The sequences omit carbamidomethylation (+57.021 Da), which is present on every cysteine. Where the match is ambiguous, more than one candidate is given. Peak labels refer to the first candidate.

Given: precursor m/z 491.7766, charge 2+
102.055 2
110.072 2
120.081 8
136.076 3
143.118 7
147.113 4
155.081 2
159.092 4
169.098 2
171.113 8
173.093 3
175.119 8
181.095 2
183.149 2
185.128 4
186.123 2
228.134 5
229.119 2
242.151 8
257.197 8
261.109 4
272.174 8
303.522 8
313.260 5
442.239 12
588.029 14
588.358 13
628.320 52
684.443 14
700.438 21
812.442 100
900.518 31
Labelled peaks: 143.12 -> a2, 159.09 -> W immonium, 171.11 -> b2, 175.12 -> y1, 185.13 -> internal AL, 242.15 -> b3, 442.24 -> y4, 628.32 -> y5, 812.44 -> y7
Best hit: AVALWID[Dehydrated]GR 85%
Mods: dehydration on D7
Calculated mass: 981.5396 Da
Precursor mass error: -1.0 ppm
Matched intensity: 55%
Protein match: 38 kDa RNA-binding protein (RB38, Q6EMK7)
Protein positions: 79-87
Organism: Chlamydomonas reinhardtii

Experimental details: organism=Chlamydomonas reinhardtii. Sample details: material: cells, membrane-enriched pellet; treatment: control (UV-B blocked); time: 16 h; medium: High Salt Medium. Digestion protease: trypsin. The mass spectrometer was Q Exactive HF.